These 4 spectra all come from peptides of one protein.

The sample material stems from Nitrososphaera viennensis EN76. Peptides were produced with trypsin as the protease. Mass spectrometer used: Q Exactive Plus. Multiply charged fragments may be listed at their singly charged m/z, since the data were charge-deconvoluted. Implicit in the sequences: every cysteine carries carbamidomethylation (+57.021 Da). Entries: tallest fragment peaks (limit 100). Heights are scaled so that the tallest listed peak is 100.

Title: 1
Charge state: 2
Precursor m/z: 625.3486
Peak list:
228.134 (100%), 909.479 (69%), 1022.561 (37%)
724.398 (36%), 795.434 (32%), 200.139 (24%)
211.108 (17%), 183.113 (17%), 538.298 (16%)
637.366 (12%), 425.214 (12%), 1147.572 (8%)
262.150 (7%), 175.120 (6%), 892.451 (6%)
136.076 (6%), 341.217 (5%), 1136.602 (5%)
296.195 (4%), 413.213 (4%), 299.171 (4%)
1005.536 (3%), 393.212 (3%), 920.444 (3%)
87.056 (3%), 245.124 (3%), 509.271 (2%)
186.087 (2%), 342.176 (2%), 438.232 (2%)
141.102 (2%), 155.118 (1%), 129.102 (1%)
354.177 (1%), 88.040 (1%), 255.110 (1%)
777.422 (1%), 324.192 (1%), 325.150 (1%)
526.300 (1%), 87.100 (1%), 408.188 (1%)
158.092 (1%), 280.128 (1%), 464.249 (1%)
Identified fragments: 175.120 (y1 +R), 262.150 (y2 +S), 425.214 (y3 +Y), 538.298 (y4 +L), 637.366 (y5 +V), 724.398 (y6 +S), 795.434 (y7 +A), 909.479 (y8 +N), 1022.561 (y9 +I), 1136.602 (y10 +N), 228.134 (b2 +LN), 341.217 (b3 +I), 526.300 (b5 +NA), 158.092 (y1-NH3), 245.124 (y2-NH3), 408.188 (y3-NH3), 777.422 (y7-H2O), 892.451 (y8-NH3), 1005.536 (y9-NH3), 211.108 (b2-NH3), 324.192 (b3-NH3), 438.232 (b4-NH3), 509.271 (b5-NH3), 200.139 (a2), 186.087 (int(NA)), 299.171 (int(INA)), 342.176 (int(NIN)), 413.213 (int(NINA)), 87.056 (imm(N)), 136.076 (imm(Y))
Proposed peptides:
1) LNINASVLYSR, 99%

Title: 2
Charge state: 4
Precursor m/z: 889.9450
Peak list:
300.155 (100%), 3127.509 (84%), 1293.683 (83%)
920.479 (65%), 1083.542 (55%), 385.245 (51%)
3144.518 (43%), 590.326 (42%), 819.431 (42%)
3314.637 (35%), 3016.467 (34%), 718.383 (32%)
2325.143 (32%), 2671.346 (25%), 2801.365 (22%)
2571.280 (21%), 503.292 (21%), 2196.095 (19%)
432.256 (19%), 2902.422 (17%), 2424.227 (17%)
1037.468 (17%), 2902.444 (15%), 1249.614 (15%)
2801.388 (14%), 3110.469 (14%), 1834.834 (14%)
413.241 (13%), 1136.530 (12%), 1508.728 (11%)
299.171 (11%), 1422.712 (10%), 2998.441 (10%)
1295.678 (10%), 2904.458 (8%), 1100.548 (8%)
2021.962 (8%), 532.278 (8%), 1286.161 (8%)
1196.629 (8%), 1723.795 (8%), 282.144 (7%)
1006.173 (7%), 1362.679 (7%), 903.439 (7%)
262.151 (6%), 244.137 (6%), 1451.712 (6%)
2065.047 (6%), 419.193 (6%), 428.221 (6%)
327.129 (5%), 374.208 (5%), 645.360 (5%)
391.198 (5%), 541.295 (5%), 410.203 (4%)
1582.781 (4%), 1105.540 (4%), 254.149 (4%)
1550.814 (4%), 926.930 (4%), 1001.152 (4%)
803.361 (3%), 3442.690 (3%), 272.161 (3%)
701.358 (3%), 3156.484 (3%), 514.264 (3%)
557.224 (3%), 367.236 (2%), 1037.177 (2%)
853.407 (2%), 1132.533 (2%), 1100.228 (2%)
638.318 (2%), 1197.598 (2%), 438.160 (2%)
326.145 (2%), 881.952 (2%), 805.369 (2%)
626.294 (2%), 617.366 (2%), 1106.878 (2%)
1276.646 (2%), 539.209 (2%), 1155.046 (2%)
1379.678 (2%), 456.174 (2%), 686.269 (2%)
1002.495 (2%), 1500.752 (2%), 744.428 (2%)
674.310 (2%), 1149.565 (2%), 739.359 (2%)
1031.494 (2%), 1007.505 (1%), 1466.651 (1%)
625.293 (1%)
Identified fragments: 262.151 (y2 +SR), 432.256 (y4 +GI), 503.292 (y5 +A), 590.326 (y6 +S), 718.383 (y7 +Q), 819.431 (y8 +T), 920.479 (y9 +T), 1083.542 (y10 +Y), 1196.629 (y11 +L), 1293.683 (y12 +P), 1422.712 (y13 +E), 1550.814 (y14 +K), 2065.047 (y18), 2196.095 (y19 +M), 2325.143 (y20 +E), 2424.227 (y21 +V), 2571.280 (y22 +F), 1286.161 (y22^2), 2801.388 (y24 +ET), 2902.422 (y25 +T), 1451.712 (y25^2), 3016.467 (y26 +N), 1508.728 (y26^2), 1006.173 (y26^3), 3144.518 (y27 +Q), 3314.637 (y29 +GI), 1105.540 (y29^3), 300.155 (b3 +IEG), 413.241 (b4 +I), 541.295 (b5 +Q), 1132.533 (b19^2), 244.137 (y2-H2O), 701.358 (y7-NH3), 903.439 (y9-NH3), 1276.646 (y12-NH3), 881.952 (y16-H2O^2), 2998.441 (y26-H2O), 3127.509 (y27-NH3), 282.144 (b3-H2O), 638.318 (b6-NH3), 739.359 (b7-NH3), 1582.781 (b28-H2O^2), 272.161 (a3), 385.245 (a4), 299.171 (int(GIQ)), 374.208 (int(PLY))
Proposed peptides:
1) IEGIQNTETFVEMQRTEKEPLYTTQSAGISR, 99%

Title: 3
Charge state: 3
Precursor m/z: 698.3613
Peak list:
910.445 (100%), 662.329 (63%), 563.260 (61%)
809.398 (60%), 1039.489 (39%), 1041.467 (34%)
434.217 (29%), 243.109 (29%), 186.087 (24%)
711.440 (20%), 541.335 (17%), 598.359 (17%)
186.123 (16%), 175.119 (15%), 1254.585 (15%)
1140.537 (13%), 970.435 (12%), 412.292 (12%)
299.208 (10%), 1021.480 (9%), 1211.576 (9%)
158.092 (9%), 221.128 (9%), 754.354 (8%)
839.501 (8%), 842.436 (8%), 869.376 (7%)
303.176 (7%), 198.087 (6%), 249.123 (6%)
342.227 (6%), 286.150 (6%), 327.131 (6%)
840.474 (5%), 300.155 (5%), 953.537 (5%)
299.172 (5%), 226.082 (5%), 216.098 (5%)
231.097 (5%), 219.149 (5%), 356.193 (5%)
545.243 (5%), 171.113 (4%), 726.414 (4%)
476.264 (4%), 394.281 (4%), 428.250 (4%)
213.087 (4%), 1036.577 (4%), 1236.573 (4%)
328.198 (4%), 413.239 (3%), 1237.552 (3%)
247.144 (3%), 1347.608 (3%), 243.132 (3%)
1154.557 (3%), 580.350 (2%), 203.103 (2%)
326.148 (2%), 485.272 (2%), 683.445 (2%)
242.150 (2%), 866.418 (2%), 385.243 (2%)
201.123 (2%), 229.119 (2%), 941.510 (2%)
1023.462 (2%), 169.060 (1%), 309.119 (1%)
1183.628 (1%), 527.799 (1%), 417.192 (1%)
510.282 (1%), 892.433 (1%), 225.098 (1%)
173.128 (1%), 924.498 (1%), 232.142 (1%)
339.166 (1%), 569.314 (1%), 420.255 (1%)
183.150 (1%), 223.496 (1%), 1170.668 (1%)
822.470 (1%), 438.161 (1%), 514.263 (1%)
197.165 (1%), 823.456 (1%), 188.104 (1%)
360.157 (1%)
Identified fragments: 175.119 (y1 +R), 303.176 (y2 +Q), 434.217 (y3 +M), 563.260 (y4 +E), 662.329 (y5 +V), 809.398 (y6 +F), 910.445 (y7 +T), 1039.489 (y8 +E), 1140.537 (y9 +T), 1254.585 (y10 +N), 171.113 (b2 +IG), 299.208 (b3 +K), 412.292 (b4 +I), 541.335 (b5 +E), 598.359 (b6 +G), 711.440 (b7 +I), 839.501 (b8 +Q), 420.255 (b8^2), 953.537 (b9 +N), 527.799 (b10^2 +T), 1183.628 (b11 +E), 158.092 (y1-NH3), 286.150 (y2-NH3), 417.192 (y3-NH3), 892.433 (y7-H2O), 1021.480 (y8-H2O), 1236.573 (y10-H2O), 1237.552 (y10-NH3), 394.281 (b4-H2O), 580.350 (b6-H2O), 822.470 (b8-NH3), 1036.577 (b10-H2O), 683.445 (a7), 186.123 (int(GK)), 188.104 (int(NT-CO)), 198.087 (int(NT-H2O)), 201.123 (int(VE-CO)), 203.103 (int(TE-CO)), 213.087 (int(TE-H2O)), 216.098 (int(NT)), 219.149 (int(FV-CO)), 221.128 (int(TF-CO)), 229.119 (int(VE)), 231.097 (int(TE)), 242.150 (int(IQ)), 243.109 (int(QN)), 243.132 (int(IE)), 247.144 (int(FV)), 249.123 (int(TF)), 299.172 (int(GIQ)), 300.155 (int(IEG)), 356.193 (int(IQN)), 360.157 (int(VEM)), 413.239 (int(IEGI)), 428.250 (int(GKIE))
Proposed peptides:
1) IGKIEGIQNTETFVEMQR, 99%

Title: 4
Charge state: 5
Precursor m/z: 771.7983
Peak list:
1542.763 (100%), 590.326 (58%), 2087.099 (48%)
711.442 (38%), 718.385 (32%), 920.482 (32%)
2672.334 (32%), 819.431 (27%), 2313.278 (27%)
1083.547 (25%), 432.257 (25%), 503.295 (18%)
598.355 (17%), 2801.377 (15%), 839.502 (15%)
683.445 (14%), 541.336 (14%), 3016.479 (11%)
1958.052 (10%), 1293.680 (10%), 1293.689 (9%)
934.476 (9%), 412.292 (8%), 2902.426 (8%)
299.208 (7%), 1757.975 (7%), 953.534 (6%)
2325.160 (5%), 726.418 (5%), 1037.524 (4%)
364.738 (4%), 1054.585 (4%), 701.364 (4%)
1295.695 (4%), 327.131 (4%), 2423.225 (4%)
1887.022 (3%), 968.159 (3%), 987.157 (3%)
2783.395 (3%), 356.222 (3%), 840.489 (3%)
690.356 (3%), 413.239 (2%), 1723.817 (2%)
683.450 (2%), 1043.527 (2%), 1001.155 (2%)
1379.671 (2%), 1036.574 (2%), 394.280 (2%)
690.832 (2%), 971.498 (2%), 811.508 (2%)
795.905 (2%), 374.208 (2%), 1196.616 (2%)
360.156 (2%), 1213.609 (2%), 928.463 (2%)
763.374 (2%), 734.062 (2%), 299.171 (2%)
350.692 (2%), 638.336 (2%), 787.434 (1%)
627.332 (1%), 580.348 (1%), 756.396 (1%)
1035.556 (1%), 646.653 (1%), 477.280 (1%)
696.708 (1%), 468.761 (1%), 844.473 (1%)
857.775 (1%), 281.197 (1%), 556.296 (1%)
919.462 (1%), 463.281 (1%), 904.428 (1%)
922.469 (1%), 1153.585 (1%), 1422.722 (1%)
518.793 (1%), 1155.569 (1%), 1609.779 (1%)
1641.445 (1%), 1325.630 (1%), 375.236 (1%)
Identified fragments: 375.236 (y3 +ISR), 432.257 (y4 +G), 503.295 (y5 +A), 590.326 (y6 +S), 718.385 (y7 +Q), 819.431 (y8 +T), 920.482 (y9 +T), 1083.547 (y10 +Y), 1196.616 (y11 +L), 1293.680 (y12 +P), 1422.722 (y13 +E), 2325.160 (y20), 857.775 (y22^3 +FV), 2672.334 (y23 +T), 2801.377 (y24 +E), 934.476 (y24^3), 2902.426 (y25 +T), 968.159 (y25^3), 3016.479 (y26 +N), 299.208 (b3 +IGK), 412.292 (b4 +I), 541.336 (b5 +E), 598.355 (b6 +G), 711.442 (b7 +I), 356.222 (b7^2), 839.502 (b8 +Q), 953.534 (b9 +N), 477.280 (b9^2), 1054.585 (b10 +T), 701.364 (y7-NH3), 350.692 (y7-H2O^2), 638.336 (y12-H2O^2), 2783.395 (y24-H2O), 281.197 (b3-H2O), 394.280 (b4-H2O), 580.348 (b6-H2O), 468.761 (b9-NH3^2), 1036.574 (b10-H2O), 518.793 (b10-H2O^2), 683.445 (a7), 811.508 (a8), 299.171 (int(GIQ)), 360.156 (int(VEM)), 374.208 (int(PLY)), 413.239 (int(IEGI))
Proposed peptides:
1) IGKIEGIQNTETFVEMQRTEKEPLYTTQSAGISR, 99%

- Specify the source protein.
  Putative transcriptional regulator, AsnC family (NVIE_029960, A0A060HP53).

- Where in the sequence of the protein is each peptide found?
  LNINASVLYSR (30-40), IGKIEGIQNTETFVEMQR (124-141), IGKIEGIQNTETFVEMQRTEKEPLYTTQSAGISR (124-157), IEGIQNTETFVEMQRTEKEPLYTTQSAGISR (127-157).

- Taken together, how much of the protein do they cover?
  The protein has 157 residues and they cover 45 of them (29%).